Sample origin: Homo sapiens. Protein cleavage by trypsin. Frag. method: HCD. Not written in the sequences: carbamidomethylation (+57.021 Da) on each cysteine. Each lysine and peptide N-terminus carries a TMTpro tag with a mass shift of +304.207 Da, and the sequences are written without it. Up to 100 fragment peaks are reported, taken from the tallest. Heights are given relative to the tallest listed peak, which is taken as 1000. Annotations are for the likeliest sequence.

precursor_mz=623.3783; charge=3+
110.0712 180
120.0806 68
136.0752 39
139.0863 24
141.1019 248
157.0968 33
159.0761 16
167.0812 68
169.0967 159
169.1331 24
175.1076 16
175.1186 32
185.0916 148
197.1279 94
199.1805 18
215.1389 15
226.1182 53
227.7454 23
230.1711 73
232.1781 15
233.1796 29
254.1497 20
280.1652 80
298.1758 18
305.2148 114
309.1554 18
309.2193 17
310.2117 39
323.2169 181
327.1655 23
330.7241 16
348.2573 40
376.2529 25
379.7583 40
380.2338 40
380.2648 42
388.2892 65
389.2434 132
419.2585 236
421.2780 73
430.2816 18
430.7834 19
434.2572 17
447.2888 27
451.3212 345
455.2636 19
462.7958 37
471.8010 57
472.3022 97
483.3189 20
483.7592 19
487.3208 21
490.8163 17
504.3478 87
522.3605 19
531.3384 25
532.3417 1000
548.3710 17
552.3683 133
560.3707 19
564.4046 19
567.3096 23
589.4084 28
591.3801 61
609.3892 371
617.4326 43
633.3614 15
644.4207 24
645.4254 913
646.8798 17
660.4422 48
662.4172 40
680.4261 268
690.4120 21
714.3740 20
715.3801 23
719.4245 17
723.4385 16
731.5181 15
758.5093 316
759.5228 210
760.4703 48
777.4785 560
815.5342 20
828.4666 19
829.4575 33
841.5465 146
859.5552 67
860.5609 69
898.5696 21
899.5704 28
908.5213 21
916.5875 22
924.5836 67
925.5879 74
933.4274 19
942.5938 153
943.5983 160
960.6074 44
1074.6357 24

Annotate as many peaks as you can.
internal PA-CO = 141.1019, internal GT = 159.0761, internal PA = 169.0967, internal LT-H2O = 197.1279, internal LT = 215.1389, internal PAG = 226.1182, intact tag = 305.2148, internal PAGT = 327.1655, y5-H2O(2+) = 380.2338, y5(2+) = 389.2434, b1 = 419.2585, y1 = 451.3212, a2 = 504.3478, b2 = 532.3417, y2 = 552.3683, y3-H2O = 591.3801, y3 = 609.3892, a3 = 617.4326, b3 = 645.4254, y4-H2O = 662.4172, y4 = 680.4261, b4 = 758.5093, y5 = 777.4785, b5-H2O = 841.5465, b5 = 859.5552, b5 iso1 = 860.5609, y6 = 908.5213, b6-H2O = 942.5938, b6-H2O iso1 = 943.5983, b6 = 960.6074

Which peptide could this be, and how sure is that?
NIILTTMPAGTK
Probability correct: 99%
Alternative assignments: none found

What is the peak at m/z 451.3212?
m/z 451.3212 is labelled y1, which refers to the last residue (K), charge 1+.

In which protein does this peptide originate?
Nuclear factor related to kappa-B-binding protein (NFRKB, Q6P4R8), residues 1220 to 1231.

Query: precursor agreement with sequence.
Calc. m/z 623.3772, error +1.7 ppm.

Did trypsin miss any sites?
The peptide contains none.